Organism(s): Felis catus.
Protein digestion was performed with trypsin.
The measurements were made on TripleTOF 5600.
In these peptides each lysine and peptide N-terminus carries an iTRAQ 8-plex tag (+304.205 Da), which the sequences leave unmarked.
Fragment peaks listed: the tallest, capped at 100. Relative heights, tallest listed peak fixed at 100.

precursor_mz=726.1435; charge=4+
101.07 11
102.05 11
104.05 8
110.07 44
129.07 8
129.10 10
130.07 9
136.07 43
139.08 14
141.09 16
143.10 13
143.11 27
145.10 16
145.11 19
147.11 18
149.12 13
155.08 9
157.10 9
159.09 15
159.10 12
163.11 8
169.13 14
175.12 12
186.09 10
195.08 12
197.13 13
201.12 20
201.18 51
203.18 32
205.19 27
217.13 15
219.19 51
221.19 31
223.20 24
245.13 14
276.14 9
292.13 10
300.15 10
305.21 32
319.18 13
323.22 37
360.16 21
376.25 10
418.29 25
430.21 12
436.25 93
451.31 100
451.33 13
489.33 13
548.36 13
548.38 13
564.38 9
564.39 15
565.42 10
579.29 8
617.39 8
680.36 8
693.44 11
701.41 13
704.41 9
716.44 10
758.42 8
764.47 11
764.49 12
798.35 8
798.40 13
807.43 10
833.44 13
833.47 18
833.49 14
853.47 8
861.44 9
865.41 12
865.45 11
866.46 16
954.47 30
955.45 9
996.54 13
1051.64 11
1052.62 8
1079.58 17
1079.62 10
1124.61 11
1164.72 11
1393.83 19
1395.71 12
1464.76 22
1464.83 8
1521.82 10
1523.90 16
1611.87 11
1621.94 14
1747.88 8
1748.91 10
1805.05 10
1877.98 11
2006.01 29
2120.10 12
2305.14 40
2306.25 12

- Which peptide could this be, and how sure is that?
  LAQSEYQLLMDIIPEHHQK (near certain)

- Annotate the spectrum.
  y1+ = 451.31; imm. H = 110.07; imm. Y = 136.07; intact tag = 305.21; b1+ = 418.29; b10-NH3+ = 1464.76; b5+ = 833.47; y6+ = 1079.58; b6+ = 996.54; b2+ = 489.33; imm. E = 102.05; imm. Q = 101.07; y3+ = 716.44; b4+ = 704.41; imm. M = 104.05; b3+ = 617.39

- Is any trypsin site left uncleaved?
  Count: 0.

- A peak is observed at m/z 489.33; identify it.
  Ion b2+ is the peak at m/z 489.33: the first 2 residues (LA), charge 1+.

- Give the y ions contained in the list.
  y1, y3 and y6.